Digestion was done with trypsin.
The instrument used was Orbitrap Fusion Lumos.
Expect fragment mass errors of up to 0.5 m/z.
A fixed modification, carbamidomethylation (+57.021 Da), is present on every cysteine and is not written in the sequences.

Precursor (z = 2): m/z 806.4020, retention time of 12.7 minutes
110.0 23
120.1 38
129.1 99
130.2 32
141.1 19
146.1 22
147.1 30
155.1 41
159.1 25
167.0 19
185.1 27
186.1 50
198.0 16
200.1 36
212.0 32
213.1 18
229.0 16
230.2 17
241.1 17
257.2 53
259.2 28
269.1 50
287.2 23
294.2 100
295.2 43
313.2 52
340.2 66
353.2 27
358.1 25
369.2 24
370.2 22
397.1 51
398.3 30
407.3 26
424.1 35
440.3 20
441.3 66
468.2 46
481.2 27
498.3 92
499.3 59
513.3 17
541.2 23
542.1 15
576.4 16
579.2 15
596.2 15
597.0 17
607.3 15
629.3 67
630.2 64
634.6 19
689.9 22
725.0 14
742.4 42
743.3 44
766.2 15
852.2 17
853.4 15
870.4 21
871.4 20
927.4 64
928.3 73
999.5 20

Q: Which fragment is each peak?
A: 147.1 -> y1 +K; 294.2 -> y2 +F; 441.3 -> y3 +F; 498.3 -> y4 +G; 629.3 -> y5 +M; 927.4 -> y8 +GQL; 200.1 -> b3 +AGA; 257.2 -> b4 +G; 358.1 -> b5 +T; 481.2 -> y4-NH3; 340.2 -> b5-H2O; 397.1 -> b6-H2O; 468.2 -> b7-H2O; 596.2 -> b8-H2O; 129.1 -> b2 or y1-H2O; 742.4 -> b10 or y6; 870.4 -> y7 or b11; 120.1 -> Imm-F

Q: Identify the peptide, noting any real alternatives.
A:
* AGAGTGAQAGQLMGFFK [99%]

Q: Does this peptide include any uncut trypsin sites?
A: No, none.

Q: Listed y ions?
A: y1, y2, y3, y4, y5 and y8.